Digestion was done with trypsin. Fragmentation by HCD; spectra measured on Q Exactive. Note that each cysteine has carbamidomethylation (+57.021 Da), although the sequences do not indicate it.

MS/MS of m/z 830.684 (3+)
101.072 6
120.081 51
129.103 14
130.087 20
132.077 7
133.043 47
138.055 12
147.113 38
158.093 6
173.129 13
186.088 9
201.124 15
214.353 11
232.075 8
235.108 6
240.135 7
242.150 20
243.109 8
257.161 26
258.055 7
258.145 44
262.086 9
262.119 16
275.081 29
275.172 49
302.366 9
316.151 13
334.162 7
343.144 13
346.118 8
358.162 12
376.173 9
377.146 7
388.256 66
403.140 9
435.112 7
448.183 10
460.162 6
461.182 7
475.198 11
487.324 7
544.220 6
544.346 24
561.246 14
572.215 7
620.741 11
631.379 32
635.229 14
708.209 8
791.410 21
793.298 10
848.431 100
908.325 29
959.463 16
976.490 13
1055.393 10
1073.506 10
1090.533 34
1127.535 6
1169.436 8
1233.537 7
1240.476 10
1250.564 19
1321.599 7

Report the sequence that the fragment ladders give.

Precursor record: m/z 830.684 | charge 3+ | neutral mass 2489.030 Da.

From the C-terminus, the y series, with water plus one proton (19.018) as its origin:
y1 147.113: +128.095 = K
y2 275.172: +128.059 = Q
y3 388.256: +113.084 = L/I
y4 487.324: +99.068 = V
y5 544.346: +57.022 = G
y6 631.379: +87.033 = S
y7 791.410: +160.031 = C(+57.02)
y8 848.431: +57.021 = G
y9 976.490: +128.059 = Q
y10 1090.533: +114.043 = N
y11 1250.564: +160.031 = C(+57.02)
y12 1321.599: +71.035 = A
From the final y ion to the whole peptide (MH+): 1168.44 = an open gap

The b-ion series, read from the N-terminus, with a start of 1.007 (one proton):
b2 201.124: +200.117 = a gap that may be L/I + S, or T + V (this step gives no order)
b4 475.198: +274.074 = a gap that may be C(+57.02) + N (this step gives no order)
b5 635.229: +160.031 = C(+57.02)
b7 793.298: +158.069 = a gap that may be A + S, or G + T (this step gives no order)
b8 908.325: +115.027 = D
b9 1055.393: +147.068 = F
b10 1169.436: +114.043 = N
b11 1240.476: +71.040 = A

Together the steps give <200.117><274.074>C<158.069>DFNACNQGCSGVLQK, with each open stretch written as its mass. I and L are not distinguished.

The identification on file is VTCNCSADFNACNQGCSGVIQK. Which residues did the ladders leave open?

VT weighs 200.116, for the gap of 200.117.
C[Carbamidomethyl]N weighs 274.074, for the gap of 274.074.
SA weighs 158.069, for the gap of 158.069.
Whole peptide: calculated 2489.019 Da, measured 2489.030.

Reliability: confident
Peak identities: 147.113 y1; 275.172 y2; 388.256 y3; 487.324 y4; 544.346 y5; 631.379 y6; 791.410 y7; 848.431 y8; 976.490 y9; 1090.533 y10; 1250.564 y11; 1321.599 y12; 201.124 b2; 475.198 b4; 635.229 b5; 793.298 b7; 908.325 b8; 1055.393 b9; 1169.436 b10; 1240.476 b11; 129.103 y1-H2O; 130.087 y1-NH3; 257.161 y2-H2O; 258.145 y2-NH3; 959.463 y9-NH3; 1073.506 y10-NH3; 1233.537 y11-NH3; 343.144 b3-H2O; 173.129 a2; 158.093 internal-NA-CO; 186.088 internal-NA; 232.075 internal-AC; 242.150 internal-IQ; 243.109 internal-NQ; 262.086 internal-TC; 262.119 internal-FN; 275.081 internal-CN; 346.118 internal-NAC; 377.146 internal-DFN; 403.140 internal-CNQ; 435.112 internal-CNC; 448.183 internal-ADFN; 460.162 internal-NACN; 101.072 imm(Q); 120.081 imm(F); 133.043 imm(C(cam))